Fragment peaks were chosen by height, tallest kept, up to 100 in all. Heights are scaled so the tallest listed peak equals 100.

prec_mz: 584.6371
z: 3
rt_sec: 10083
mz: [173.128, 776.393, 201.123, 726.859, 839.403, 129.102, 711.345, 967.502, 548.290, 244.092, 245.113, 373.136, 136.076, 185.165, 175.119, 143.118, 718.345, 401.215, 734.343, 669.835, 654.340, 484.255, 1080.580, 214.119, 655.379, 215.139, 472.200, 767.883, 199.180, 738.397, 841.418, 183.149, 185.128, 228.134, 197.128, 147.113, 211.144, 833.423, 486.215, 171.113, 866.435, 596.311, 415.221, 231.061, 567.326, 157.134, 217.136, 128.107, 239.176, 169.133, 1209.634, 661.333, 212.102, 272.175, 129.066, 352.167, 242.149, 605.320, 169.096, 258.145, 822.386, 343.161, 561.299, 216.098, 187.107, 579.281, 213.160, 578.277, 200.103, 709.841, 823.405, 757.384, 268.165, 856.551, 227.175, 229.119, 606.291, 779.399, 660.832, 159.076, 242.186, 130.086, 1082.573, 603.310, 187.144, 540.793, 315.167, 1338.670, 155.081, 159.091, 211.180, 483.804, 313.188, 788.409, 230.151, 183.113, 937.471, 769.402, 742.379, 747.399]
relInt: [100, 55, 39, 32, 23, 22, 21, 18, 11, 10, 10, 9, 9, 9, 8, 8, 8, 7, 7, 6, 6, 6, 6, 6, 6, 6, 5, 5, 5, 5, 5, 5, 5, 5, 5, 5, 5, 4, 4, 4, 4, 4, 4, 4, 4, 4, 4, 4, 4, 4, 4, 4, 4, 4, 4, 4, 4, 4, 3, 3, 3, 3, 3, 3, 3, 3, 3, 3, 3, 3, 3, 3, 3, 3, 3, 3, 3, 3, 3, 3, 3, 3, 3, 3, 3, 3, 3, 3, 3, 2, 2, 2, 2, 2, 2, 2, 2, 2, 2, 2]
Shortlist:
#1 SLVNEELKQYFRPE | very strong, 99%
Modifications: none
Molecular formula: C79H122N20O25
Mass error: +0.3 ppm
Bond coverage: 11 of 13
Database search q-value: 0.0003
Measured neutral mass: 1750.889 Da
Fragment annotation: {"245.113": "y2 +PE", "401.215": "y3 +R", "548.290": "y4 +F", "711.345": "y5 +Y", "839.403": "y6 +Q", "967.502": "y7 +K", "484.255": "y7++", "1080.580": "y8 +L", "540.793": "y8++", "1209.634": "y9 +E", "605.320": "y9++", "1338.670": "y10 +E", "669.835": "y10++", "726.859": "y11++ +N", "776.393": "y12++ +V", "201.123": "b2 +SL", "822.386": "y6-NH3", "596.311": "y9-H2O++", "660.832": "y10-H2O++", "661.333": "y10-NH3++", "718.345": "y11-NH3++", "767.883": "y12-NH3++", "183.113": "b2-H2O", "173.128": "a2", "185.165": "int. LV-CO", "213.160": "int. LV", "214.119": "int. VN", "216.098": "int. NE-CO", "242.186": "int. LK", "244.092": "int. NE", "343.161": "int. VNE", "373.136": "int. NEE", "472.200": "int. VNEE", "136.076": "Imm-Y"}

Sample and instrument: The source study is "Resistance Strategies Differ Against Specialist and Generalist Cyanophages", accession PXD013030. Proteolysis was carried out with trypsin. Measured on Q Exactive (HCD).